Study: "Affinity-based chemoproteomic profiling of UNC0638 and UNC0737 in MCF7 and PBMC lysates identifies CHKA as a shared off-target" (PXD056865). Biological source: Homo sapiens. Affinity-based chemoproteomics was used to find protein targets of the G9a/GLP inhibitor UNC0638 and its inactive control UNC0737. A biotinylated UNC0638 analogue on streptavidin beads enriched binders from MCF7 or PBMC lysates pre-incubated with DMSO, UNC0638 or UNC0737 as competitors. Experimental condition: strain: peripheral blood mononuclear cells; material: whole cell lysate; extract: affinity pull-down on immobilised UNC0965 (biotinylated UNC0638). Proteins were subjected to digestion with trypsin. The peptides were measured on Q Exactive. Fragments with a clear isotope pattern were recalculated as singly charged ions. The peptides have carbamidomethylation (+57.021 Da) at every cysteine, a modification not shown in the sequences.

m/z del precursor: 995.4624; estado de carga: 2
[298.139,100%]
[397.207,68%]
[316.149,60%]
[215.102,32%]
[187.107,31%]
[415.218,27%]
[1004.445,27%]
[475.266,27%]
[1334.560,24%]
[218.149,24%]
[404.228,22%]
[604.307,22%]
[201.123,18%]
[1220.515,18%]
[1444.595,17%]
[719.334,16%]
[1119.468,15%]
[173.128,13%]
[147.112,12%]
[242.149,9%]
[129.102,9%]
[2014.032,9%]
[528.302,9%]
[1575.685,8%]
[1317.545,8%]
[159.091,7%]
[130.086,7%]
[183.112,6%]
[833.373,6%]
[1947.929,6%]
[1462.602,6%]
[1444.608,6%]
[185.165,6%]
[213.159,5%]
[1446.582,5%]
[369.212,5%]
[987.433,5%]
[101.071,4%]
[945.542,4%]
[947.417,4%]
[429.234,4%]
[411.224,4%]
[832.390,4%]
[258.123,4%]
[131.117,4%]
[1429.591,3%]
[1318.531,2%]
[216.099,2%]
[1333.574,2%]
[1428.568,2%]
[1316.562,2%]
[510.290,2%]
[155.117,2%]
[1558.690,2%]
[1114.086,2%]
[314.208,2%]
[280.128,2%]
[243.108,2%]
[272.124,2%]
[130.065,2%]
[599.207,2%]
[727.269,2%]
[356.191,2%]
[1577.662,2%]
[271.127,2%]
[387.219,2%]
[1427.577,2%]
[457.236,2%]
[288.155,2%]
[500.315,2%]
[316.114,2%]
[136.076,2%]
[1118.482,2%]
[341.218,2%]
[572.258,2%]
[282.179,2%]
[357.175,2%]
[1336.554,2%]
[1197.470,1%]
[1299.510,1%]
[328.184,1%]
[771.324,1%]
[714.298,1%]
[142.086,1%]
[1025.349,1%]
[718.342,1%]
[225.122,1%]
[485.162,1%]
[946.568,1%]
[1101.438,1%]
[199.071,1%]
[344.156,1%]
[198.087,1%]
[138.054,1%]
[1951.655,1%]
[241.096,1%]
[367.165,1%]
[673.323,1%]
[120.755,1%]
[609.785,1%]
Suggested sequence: DVTVLQNTDGNNN[Deamidated]EAWAK
How sure: probable, 85%
Close rivals: DVTVLQNTDGNN[Deamidated]NEAWAK, outside chance, 5%; DVTVLQNTDGN[Deamidated]NNEAWAK, outside chance, 5%
Same sequence; the site is what is uncertain.
Modified residues: deamidation on N13
Formula: C83H128N24O33
Calculated monoisotopic mass: 1988.9076 Da
Error: +1.3 ppm
Cleavages seen: 16 of 17
From protein: Lactotransferrin (LTF, P02788)
Protein positions: 566-583
Taxon: Homo sapiens
Fragment ions for the leading candidate:
imm Q 101.07
y1-H2O 129.10
y1-NH3 130.09
y1 147.11
imm W 159.09
internal VL-CO 185.17
a2 187.11
internal NT-H2O 198.09
y2-NH3 201.12
internal VL 213.16
b2 215.10
internal NT 216.10
y2 218.15
internal LQ 242.15
internal QN 243.11
internal AW 258.12
a3 288.16
b3-H2O 298.14
internal TVL 314.21
internal N[Deamidated]EA 316.11
b3 316.15
internal VLQ 341.22
internal QNT 344.16
internal LQN 356.19
b4-H2O 397.21
y3 404.23
b4 415.22
internal LQNT 457.24
y4 475.27
b5-H2O 510.29
b5 528.30
y5 604.31
y6 719.33
y7 833.37
y8 947.42
y9 1004.45
y10 1119.47
y11 1220.52
y12 1334.56
y13-H2O 1444.61